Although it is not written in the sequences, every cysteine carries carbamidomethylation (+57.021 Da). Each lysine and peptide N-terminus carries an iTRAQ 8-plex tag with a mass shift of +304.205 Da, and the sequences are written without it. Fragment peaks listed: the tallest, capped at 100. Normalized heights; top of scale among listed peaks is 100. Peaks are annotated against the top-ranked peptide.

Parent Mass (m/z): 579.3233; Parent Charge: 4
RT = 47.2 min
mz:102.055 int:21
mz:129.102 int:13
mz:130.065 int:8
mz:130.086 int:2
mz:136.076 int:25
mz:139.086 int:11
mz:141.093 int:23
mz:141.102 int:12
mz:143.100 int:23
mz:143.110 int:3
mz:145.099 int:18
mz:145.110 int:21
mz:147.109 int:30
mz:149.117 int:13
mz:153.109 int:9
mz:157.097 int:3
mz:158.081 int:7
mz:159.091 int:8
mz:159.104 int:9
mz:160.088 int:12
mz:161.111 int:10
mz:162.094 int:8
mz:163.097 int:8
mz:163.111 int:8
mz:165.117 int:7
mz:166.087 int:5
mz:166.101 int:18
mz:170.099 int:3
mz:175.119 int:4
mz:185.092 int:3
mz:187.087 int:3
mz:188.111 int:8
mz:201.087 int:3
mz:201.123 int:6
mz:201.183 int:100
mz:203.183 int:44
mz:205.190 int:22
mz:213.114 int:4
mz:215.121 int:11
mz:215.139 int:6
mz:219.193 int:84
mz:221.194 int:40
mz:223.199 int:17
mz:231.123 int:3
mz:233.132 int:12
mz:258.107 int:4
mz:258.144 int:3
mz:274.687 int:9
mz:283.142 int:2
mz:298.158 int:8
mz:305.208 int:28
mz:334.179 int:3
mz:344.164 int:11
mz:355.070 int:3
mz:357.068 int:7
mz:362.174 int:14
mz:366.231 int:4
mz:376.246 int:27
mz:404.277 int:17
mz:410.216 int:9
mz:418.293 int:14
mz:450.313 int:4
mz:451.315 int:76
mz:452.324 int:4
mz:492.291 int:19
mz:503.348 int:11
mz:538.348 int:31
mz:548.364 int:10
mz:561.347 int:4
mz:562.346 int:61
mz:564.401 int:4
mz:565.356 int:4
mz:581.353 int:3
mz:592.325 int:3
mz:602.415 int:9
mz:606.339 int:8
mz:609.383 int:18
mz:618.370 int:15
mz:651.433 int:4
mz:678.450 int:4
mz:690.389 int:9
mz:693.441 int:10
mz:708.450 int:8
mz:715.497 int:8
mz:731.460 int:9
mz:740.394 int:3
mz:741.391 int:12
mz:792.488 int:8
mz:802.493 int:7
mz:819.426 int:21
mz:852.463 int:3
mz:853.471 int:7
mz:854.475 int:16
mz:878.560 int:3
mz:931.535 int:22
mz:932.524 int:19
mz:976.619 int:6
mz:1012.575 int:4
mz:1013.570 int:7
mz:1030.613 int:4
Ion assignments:
102.055,imm. E
159.091,imm. W
376.246,b1
451.315,y1
562.346,y2-H2O
690.389,b3
693.441,y3
819.426,b4
932.524,b5
Peptide: AWQELISSATTELEK
Match probability: 90%
Elemental formula: C89[13C]14H168N24[15N]2O33 | Calculated mass: 2313.2678 Da | Error: -1.6 ppm
Probable co-eluting peptide: VVDLAEVVASK/3 at m/z 580.02, with b2 503.348, y2 538.348, y3 609.383, b3 618.370, y4 708.450, b4 731.460, b5 802.493, b6 931.535

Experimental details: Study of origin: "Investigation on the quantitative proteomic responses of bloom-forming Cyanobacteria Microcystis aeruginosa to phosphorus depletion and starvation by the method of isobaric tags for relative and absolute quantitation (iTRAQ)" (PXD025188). This sample is of Microcystis aeruginosa origin. Sample details: strain: FACHB-905; material: cells; medium: BG-11 with varied phosphorus; time: 7 days; mixed conditions: phosphorus 5.4 mg/L (2 replicates), 0.054 mg/L (3 replicates), 0 mg/L (3 replicates); fraction: SCX fraction 5. Digest: trypsin. Spectra from Q Exactive HF, fragmentation method HCD.